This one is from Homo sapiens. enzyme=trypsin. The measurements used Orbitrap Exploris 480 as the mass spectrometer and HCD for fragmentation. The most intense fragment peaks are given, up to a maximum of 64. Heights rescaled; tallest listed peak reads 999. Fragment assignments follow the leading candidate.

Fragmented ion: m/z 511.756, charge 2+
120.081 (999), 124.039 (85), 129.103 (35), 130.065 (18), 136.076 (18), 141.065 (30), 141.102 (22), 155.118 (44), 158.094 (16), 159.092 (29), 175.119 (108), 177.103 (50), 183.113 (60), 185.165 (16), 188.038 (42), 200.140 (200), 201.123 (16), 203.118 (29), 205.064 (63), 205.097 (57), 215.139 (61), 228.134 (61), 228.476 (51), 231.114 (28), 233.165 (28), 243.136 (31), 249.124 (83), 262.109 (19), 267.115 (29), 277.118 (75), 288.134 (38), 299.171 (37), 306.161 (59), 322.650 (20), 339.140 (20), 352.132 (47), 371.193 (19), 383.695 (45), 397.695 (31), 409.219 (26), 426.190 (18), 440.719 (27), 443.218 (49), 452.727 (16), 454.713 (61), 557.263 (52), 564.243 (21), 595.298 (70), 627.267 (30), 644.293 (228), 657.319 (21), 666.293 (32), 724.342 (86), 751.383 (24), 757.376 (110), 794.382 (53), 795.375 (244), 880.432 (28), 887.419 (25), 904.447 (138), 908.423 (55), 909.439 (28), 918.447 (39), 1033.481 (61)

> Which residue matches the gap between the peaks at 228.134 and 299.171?
The residue mass of alanine (A) is 71.037, which matches the gap of 71.037.

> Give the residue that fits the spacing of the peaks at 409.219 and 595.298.
A gap of 186.079 fits tryptophan (W), residue mass 186.079.

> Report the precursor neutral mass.
Take the m/z, subtract 1.00728, multiply what remains by 2, and you get 1021.497 Da.

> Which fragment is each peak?
175.119 → y1 +R
409.219 → y3 +FS
595.298 → y4 +W
724.342 → y5 +E
795.375 → y6 +A
228.134 → b2 +NL
299.171 → b3 +A
158.094 → y1-NH3
200.140 → a2
120.081 → imm F
159.092 → imm W

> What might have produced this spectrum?
NLAEWFSR
Confidence: 99%

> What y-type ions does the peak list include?
y1, y3, y4, y5 and y6.

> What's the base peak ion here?
What appears at m/z 120.081 is imm F, namely the immonium ion of phenylalanine.

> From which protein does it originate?
NLR family member X1 (NLRX1, Q86UT6), residues 85 to 92.

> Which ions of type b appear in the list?
b2 and b3.